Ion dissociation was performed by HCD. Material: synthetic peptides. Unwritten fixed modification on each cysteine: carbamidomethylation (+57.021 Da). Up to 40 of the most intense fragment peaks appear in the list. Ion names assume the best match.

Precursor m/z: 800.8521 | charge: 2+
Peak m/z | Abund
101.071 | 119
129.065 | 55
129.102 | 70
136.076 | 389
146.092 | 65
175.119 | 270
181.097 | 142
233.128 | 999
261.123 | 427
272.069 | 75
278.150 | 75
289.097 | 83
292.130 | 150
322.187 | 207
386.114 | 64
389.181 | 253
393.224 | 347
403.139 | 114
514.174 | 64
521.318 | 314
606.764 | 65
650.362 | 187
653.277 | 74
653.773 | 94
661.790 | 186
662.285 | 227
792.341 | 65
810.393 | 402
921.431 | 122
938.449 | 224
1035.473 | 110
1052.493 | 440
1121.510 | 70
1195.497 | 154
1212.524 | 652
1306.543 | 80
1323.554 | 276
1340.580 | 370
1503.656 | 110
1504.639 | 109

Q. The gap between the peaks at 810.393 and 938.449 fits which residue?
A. A difference of 128.056 is observed; it matches glutamine (Q), residue mass 128.059.

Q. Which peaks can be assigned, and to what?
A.
y1: 175.119
y2: 322.187
y3: 393.224
y4: 521.318
y5: 650.362
y6: 810.393
y7: 938.449
y8: 1052.493
y9: 1212.524
y9²⁺: 606.764
y10: 1340.580
y11: 1503.656
b2: 261.123
b3: 389.181
y7-NH3: 921.431
y8-NH3: 1035.473
y9-NH3: 1195.497
y10-NH3: 1323.554
y10-H2O²⁺: 661.790
y10-NH3²⁺: 662.285
a2: 233.128
p-NH3²⁺: 792.341
int QC: 289.097
int YQ: 292.130
int QCN: 403.139
immonium Q: 101.071
immonium Y: 136.076

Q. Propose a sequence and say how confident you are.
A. PYQCNQCEKAFR
Est. probability: 99%
Next best: nothing close